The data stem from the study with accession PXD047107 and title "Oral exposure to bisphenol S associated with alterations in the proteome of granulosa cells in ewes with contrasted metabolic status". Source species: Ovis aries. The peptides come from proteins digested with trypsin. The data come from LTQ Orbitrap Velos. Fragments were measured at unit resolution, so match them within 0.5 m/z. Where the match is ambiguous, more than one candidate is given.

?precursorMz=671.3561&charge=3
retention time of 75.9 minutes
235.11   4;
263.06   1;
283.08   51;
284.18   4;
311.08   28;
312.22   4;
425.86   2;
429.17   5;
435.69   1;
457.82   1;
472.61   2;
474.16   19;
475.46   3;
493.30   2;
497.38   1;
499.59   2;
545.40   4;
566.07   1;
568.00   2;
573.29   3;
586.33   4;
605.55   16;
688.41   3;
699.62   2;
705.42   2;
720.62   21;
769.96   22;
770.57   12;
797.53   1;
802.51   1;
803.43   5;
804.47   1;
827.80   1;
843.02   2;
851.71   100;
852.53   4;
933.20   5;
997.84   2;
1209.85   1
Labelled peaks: 586.33: y5 | 699.62: y6 | 997.84: y9 | 1209.85: y11 | 605.55: y11 2+ | 720.62: y13 2+ | 769.96: y14 2+ | 851.71: y15 2+ | 933.20: y16 2+ | 311.08: b2 | 474.16: b3 | 573.29: b4 | 688.41: b5 | 803.43: b6 | 283.08: a2 | 545.40: a4 | 804.47: b6 isotope
Sequences that fit:
- FYYVDDPDGLKINIIAR: 0.99
PTMs: none
Precursor mass error: +2.5 ppm
Explained intensity: 83%
Order not fixed by the main ion series: P7-D8, G9-K11, N13-R17